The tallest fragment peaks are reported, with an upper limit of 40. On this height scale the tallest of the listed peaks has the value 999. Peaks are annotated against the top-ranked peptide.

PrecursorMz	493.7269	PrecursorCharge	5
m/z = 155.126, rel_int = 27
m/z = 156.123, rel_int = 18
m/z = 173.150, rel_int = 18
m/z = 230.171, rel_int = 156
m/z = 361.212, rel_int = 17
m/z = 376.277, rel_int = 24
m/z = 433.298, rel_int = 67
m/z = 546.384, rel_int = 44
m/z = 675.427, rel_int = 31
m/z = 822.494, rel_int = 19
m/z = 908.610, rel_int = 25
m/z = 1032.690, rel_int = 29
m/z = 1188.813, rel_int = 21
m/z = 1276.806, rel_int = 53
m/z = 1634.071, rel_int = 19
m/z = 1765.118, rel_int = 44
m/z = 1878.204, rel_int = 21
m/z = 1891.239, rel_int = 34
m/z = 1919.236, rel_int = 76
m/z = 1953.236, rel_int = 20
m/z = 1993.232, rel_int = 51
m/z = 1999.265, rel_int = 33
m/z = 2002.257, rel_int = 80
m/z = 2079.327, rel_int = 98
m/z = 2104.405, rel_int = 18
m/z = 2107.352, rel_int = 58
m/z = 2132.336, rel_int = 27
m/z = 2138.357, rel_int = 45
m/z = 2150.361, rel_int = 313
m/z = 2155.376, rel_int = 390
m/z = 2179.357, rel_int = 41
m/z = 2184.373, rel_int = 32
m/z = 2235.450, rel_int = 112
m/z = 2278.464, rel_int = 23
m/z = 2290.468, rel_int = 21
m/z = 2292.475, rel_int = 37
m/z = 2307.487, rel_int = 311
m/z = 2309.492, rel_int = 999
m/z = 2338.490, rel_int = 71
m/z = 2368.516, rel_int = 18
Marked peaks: 376.277 is y1 +K[TMT6plex], 433.298 is y2 +G, 546.384 is y3 +L, 675.427 is y4 +E, 822.494 is y5 +F, 1276.806 is y7 +PK[TMT6plex], 1634.071 is y8 +K[TMT6plex], 2104.405 is y10 +LK[TMT6plex], 361.212 is b1 +[TMT6plex]-M, 1188.813 is b4 +LK[TMT6plex]K[TMT6plex], 1919.236 is b8, 1891.239 is a8, 230.171 is tag ion
Hits:
#1 [TMT6plex]-MLK[TMT6plex]K[TMT6plex]PK[TMT6plex]FELGK[TMT6plex]	90%
Mods: a TMT 6/10/11-plex tag on the N-terminus, a TMT 6/10/11-plex tag on K3, a TMT 6/10/11-plex tag on K4, a TMT 6/10/11-plex tag on K6 and a TMT 6/10/11-plex tag on K11 | Precursor error: -0.3 ppm | Bond coverage: 8 of 10 | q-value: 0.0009 | From protein: Small ribosomal subunit protein eS1 (RPS3A, P61247) | Residues: 217-227 | Measured neutral mass: 2463.598 Da

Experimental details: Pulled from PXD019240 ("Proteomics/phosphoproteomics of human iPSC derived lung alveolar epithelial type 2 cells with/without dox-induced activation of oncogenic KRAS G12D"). The sample was obtained from Homo sapiens. Sample details: strain: iPSC line with NKX2-1 GFP and SFTPC tdTomato reporters; material: iPSC-derived alveolar epithelial type 2 cells; genotype: doxycycline-inducible KRAS G12D in AAVS1; extract: whole proteome; tmt mix: doxycycline vs vehicle. For digestion, trypsin was used. Measurements were performed with Q Exactive HF-X as the instrument. Processing: isotope clusters collapsed and converted to charge 1; other peaks left as measured.